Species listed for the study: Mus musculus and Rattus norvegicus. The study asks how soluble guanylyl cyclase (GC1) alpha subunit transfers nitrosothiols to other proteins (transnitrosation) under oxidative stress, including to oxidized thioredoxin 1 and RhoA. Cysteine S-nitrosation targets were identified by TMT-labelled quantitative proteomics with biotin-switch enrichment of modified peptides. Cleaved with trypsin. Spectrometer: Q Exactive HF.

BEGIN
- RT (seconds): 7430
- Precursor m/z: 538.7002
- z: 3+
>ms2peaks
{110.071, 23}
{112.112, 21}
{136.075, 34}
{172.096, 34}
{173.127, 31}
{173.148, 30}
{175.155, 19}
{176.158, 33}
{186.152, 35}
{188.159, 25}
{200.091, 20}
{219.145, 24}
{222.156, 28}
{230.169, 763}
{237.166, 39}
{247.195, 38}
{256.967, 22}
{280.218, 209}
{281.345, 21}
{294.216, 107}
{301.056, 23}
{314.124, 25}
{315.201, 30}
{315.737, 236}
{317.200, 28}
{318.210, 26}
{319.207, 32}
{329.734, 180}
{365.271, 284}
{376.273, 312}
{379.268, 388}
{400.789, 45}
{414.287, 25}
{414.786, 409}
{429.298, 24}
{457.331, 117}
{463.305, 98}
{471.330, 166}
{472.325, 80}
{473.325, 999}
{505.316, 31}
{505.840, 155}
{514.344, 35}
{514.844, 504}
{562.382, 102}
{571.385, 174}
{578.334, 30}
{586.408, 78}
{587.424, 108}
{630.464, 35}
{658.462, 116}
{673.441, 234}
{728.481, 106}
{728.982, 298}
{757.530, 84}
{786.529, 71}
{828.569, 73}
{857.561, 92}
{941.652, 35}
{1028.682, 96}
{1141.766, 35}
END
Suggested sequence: (+229.16)-K(+229.16)AVAISLPK(+229.16) - 99%
PTMs: a TMT 6/10/11-plex tag on the N-terminus, a TMT 6/10/11-plex tag on K1 and a TMT 6/10/11-plex tag on K9
Elemental formula: C67[13C]12H139N14[15N]3O17
Calculated mass: 1613.0848 Da
Error: -3.8 ppm
Intensity explained: 71%
Cleavages seen: 8 of 8
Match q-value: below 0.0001
Residues whose order the peaks leave open: none
Annotation:
| m/z | ion |
|---|---|
| 230.17 | whole tag |
| 237.17 | y2++ |
| 294.22 | b1++ |
| 329.73 | b2++ |
| 376.27 | y1+ |
| 379.27 | b3++ |
| 414.79 | b4++ |
| 471.33 | b5++ |
| 473.33 | y2+ |
| 505.84 | b6-H2O++ |
| 514.84 | b6++ |
| 562.38 | b7-H2O++ |
| 571.39 | b7++ |
| 586.41 | y3+ |
| 587.42 | b1+ |
| 630.46 | a2+ |
| 658.46 | b2+ |
| 673.44 | y4+ |
| 757.53 | b3+ |
| 786.53 | y5+ |
| 828.57 | b4+ |
| 857.56 | y6+ |
| 941.65 | b5+ |
| 1028.68 | b6+ |
| 1141.77 | b7+ |